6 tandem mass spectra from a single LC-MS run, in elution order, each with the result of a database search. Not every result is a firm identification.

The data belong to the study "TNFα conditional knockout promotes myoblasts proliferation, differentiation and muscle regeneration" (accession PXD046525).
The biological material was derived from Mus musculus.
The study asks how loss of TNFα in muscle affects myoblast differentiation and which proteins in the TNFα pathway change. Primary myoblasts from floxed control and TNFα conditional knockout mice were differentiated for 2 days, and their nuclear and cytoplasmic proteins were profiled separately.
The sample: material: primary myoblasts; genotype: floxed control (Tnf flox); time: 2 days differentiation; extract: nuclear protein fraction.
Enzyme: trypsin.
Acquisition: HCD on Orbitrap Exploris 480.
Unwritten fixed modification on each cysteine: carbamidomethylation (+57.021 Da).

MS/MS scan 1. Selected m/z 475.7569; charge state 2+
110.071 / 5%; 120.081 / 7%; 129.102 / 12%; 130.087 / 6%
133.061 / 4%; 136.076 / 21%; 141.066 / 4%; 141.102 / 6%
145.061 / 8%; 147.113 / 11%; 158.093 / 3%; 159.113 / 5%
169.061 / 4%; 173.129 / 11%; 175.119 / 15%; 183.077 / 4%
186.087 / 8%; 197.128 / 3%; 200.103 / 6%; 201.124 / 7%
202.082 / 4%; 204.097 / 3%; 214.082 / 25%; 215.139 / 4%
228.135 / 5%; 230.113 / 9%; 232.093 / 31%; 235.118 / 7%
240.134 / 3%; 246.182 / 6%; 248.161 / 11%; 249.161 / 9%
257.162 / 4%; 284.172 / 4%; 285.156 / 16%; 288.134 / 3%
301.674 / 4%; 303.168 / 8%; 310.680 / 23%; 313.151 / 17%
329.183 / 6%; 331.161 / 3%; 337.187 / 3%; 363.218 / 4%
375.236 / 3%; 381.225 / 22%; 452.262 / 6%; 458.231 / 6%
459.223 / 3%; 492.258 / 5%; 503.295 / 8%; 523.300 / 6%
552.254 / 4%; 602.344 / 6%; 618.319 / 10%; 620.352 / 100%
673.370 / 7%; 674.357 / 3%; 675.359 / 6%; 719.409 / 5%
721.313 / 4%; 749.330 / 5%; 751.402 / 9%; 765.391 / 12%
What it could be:
* SGSVPAAPHK (very strong, 99%)
Explained peaks:
ion	m/z
y(1)	147.113
y(2)	284.172
y(3)	381.225
y(4)	452.262
y(5)	523.300
y(6)	620.352
y(6) 2+	310.680
b(2)	145.061
b(3)	232.093
b(4)	331.161
y(1)-H2O	129.102
y(1)-NH3	130.087
y(3)-H2O	363.218
b(3)-H2O	214.082
b(4)-H2O	313.151
a(3)	204.097
a(4)	303.168
internal VP	197.128
internal PH	235.118
internal PAA	240.134
internal PAAP	337.187
immonium H	110.071

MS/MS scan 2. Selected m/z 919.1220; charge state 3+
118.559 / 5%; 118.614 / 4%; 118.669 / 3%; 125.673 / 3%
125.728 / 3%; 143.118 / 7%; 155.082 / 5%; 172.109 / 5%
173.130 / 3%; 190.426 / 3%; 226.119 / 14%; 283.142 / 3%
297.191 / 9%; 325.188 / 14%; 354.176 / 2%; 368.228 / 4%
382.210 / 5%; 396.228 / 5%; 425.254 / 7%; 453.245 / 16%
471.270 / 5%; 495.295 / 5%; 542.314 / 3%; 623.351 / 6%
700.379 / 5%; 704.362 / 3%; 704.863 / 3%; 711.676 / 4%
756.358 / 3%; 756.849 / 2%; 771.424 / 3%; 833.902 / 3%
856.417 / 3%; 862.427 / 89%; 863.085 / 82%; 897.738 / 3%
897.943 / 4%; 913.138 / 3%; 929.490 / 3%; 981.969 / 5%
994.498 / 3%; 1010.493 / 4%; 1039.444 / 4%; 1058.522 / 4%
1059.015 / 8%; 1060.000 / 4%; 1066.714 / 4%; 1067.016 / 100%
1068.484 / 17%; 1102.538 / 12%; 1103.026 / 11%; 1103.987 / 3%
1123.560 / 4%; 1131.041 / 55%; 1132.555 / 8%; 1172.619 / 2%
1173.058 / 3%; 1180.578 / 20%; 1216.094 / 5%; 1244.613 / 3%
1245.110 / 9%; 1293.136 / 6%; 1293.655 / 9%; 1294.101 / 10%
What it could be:
* GIPGAVGAP[Oxidation]GPAGASGDRGEAGAAGPSGPAGPR (weak, 40%)
Explained peaks:
ion	m/z
y(12)	994.498
y(16) 2+	704.362
y(19) 2+	833.902
y(21) 2+	897.943
y(23) 2+	981.969
y(24) 2+	1010.493
y(25) 2+	1067.016
y(26) 2+	1102.538
y(27) 2+	1131.041
y(28) 2+	1180.578
y(29) 2+	1216.094
y(30) 2+	1244.613
y(31) 2+	1293.136
y(31) 3+	862.427
b(4)	325.188
b(5)	396.228
b(6)	495.295
b(8)	623.351
a(2)	143.118
a(4)	297.191
parent-H2O 3+	913.138
internal PGA	226.119
internal GPAG	283.142
internal PGAVG	382.210
internal PGAVGA	453.245
y(16) 2+ M+1	704.863

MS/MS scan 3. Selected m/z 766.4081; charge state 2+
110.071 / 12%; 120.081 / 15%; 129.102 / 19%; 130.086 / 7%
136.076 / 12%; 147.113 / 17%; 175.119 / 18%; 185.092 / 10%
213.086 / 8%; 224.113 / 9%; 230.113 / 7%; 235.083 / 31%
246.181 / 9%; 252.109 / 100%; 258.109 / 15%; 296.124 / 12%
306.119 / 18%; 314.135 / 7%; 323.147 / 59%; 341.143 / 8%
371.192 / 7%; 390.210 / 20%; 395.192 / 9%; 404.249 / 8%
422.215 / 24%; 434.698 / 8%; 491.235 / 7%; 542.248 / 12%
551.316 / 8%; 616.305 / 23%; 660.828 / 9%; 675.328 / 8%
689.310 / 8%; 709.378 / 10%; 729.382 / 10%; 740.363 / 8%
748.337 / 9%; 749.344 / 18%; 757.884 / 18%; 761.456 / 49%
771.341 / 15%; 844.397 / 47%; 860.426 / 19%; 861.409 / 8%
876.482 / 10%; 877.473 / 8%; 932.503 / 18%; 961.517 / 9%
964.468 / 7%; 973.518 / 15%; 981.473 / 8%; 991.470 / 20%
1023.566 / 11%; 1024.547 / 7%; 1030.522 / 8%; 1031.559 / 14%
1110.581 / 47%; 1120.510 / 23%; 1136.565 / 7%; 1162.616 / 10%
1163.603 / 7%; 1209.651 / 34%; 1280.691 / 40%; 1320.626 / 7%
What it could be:
* NHAVSFDPLFSAVK (strong, 90%)
Explained peaks:
ion	m/z
y(1)	147.113
y(2)	246.181
y(4)	404.249
y(5)	551.316
y(7)	761.456
y(8)	876.482
y(10)	1110.581
y(11)	1209.651
y(12)	1280.691
y(13) 2+	709.378
b(2)	252.109
b(3)	323.147
b(4)	422.215
b(7)	771.341
b(8) 2+	434.698
b(9)	981.473
y(1)-H2O	129.102
y(1)-NH3	130.086
b(2)-NH3	235.083
b(3)-NH3	306.119
a(2)	224.113
parent-NH3 2+	757.884
internal DP-CO	185.092
internal DP	213.086
immonium H	110.071
immonium F	120.081

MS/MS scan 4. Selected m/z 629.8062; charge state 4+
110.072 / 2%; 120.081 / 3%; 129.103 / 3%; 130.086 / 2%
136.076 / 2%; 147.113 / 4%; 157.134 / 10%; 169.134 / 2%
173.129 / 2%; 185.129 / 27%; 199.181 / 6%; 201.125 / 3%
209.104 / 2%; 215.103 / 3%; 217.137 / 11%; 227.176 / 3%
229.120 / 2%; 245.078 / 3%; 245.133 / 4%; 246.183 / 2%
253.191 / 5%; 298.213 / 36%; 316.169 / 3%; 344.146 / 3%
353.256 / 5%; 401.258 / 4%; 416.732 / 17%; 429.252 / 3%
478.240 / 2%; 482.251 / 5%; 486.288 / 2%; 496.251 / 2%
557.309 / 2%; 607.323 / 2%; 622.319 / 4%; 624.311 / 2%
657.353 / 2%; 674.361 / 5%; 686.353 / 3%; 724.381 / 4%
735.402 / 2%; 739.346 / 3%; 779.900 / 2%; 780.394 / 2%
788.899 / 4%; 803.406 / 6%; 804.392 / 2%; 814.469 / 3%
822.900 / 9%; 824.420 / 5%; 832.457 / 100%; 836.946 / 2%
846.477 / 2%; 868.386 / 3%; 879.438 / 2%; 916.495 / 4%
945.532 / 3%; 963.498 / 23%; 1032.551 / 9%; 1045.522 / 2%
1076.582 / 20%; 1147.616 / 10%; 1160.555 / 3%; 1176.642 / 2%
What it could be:
* AHSSLQDEAESFMHVQLEVMVK with an M+1 precursor (strong, 90%)
Explained peaks:
ion	m/z
y(1)	147.113
y(2)	246.183
y(7)	846.477
y(8)	945.532
y(10) 2+	607.323
y(12) 2+	724.381
y(13) 2+	788.899
y(14) 2+	824.420
b(2)	209.104
b(5)	496.251
b(6)	624.311
b(7)	739.346
b(8)	868.386
y(1)-H2O	129.103
y(1)-NH3	130.086
y(13)-H2O 2+	779.900
y(13)-NH3 2+	780.394
b(5)-H2O	478.240
immonium H	110.072
immonium F	120.081

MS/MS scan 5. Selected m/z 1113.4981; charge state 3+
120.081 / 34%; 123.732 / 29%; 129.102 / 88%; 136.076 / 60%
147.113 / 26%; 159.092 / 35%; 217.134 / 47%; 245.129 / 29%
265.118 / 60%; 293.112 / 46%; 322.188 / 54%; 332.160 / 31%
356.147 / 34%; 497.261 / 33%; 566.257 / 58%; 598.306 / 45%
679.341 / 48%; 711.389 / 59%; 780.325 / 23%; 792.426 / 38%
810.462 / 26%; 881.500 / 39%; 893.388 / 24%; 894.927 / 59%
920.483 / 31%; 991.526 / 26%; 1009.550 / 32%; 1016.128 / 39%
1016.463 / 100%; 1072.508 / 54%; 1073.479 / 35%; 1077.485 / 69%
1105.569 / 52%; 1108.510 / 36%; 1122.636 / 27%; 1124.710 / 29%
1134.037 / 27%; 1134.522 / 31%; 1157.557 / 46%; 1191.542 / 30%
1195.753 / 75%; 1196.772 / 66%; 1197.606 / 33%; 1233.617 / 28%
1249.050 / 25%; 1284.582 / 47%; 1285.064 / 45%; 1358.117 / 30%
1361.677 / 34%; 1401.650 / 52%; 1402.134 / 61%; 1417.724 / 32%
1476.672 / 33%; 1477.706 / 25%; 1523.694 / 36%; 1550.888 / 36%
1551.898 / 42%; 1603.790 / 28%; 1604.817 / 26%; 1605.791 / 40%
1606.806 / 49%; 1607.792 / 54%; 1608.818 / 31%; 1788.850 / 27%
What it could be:
* YEPFSFADDIGSN[Deamidated]NCGYYDLQAVLTHQGR (weak, 50%)
* YEPFSFADDIGSNN[Deamidated]CGYYDLQAVLTHQGR (weak, 45%)
The site of the modification is ambiguous.
Explained peaks, taking the likeliest candidate:
ion	m/z
y(4)	497.261
y(5)	598.306
y(6)	711.389
y(7)	810.462
y(8)	881.500
y(9)	1009.550
y(10)	1122.636
y(19) 2+	1077.485
y(20) 2+	1134.037
y(21) 2+	1191.542
y(22) 2+	1249.050
y(23) 2+	1284.582
y(24) 2+	1358.117
y(25) 2+	1401.650
y(27) 2+	1523.694
y(27) 3+	1016.128
b(2)	293.112
y(9)-H2O	991.526
y(14)-NH3	1603.790
a(2)	265.118
internal PFS	332.160
immonium F	120.081
immonium Y	136.076
y(27) 3+ M+1	1016.463

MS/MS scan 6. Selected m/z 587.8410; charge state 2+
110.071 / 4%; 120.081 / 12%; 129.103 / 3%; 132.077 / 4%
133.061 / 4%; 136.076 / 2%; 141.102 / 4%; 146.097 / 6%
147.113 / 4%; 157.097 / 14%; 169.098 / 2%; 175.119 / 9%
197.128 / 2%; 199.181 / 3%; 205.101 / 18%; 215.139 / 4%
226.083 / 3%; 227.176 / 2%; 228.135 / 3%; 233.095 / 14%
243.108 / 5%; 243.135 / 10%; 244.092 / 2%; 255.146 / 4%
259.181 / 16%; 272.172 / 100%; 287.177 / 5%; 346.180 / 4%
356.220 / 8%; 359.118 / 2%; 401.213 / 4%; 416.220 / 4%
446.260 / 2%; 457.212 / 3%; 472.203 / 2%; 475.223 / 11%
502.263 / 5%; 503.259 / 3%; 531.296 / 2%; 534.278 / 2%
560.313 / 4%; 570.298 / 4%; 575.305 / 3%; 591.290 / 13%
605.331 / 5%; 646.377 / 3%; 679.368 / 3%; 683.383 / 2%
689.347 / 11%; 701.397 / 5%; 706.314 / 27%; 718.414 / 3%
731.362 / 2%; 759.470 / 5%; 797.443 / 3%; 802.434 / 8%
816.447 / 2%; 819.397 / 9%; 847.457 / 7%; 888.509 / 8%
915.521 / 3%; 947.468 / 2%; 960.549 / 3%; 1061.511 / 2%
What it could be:
* [Delta:H(2)C(2)]-LFEISDVVVK (weak, 40%)
Explained peaks:
ion	m/z
y(1)	147.113
y(6)	646.377
y(7)	759.470
y(8)	888.509
b(2)	287.177
b(3)	416.220
b(6)	731.362
y(1)-H2O	129.103
a(2)	259.181
immonium F	120.081